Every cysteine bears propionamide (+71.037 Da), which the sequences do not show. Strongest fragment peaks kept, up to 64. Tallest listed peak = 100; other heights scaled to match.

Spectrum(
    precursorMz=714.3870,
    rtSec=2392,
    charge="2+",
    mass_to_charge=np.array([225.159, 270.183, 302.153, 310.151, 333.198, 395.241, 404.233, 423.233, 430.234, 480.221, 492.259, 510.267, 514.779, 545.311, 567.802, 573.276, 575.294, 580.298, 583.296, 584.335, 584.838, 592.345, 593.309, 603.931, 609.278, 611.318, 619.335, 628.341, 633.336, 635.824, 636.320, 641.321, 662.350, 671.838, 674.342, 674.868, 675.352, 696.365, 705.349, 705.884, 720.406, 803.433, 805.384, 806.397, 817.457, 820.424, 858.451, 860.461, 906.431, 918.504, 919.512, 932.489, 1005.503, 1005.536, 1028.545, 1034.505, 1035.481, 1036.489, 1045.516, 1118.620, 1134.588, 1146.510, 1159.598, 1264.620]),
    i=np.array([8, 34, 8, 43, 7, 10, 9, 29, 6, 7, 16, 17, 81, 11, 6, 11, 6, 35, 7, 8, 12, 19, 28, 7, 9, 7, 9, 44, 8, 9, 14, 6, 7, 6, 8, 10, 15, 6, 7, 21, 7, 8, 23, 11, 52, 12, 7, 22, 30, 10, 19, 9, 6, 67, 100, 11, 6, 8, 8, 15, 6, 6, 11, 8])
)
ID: ATHLSTPQGLQFK
Probability: 0.99
Not ruled out: none found
Mods: none
Chemical formula: C64H102N18O19
Theoretical neutral mass: 1426.7569 Da
Error: +1.8 ppm
Share of listed intensity explained: 36%
Backbone bonds with an ion: 8 of 12
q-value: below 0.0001
Organism: Homo sapiens
Precursor neutral mass: 1426.759 Da
Cleavage: one end was not made by the enzyme
Matched peaks: 310.15 is b3; 395.24 is a4; 423.23 is b4; 492.26 is b5-H2O; 510.27 is b5; 567.80 is b11++; 592.35 is y5; 593.31 is b6-H2O; 611.32 is b6; 619.34 is y11-H2O++; 628.34 is y11++; 720.41 is y6; 817.46 is y7; 918.50 is y8; 1005.54 is y9; 1118.62 is y10; 1134.59 is b11

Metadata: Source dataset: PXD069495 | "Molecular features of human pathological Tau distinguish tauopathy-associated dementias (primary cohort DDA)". Organism(s): Homo sapiens. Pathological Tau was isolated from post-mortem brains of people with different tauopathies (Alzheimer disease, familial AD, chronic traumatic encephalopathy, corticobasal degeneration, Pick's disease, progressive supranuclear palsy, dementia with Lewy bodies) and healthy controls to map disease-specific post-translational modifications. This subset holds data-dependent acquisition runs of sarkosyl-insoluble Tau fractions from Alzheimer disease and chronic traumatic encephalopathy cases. Cortex homogenised, sarkosyl-insoluble fraction isolated by ultracentrifugation, FASP trypsin digestion with acrylamide alkylation, C18 desalting; nanoElute C18 90 min gradient on timsTOF Pro in DDA-PASEF mode. The sample: material: cerebral cortex; clinical group: chronic traumatic encephalopathy; extract: sarkosyl-insoluble fraction. The proteins underwent trypsin digestion. Instrument for these spectra: timsTOF Pro.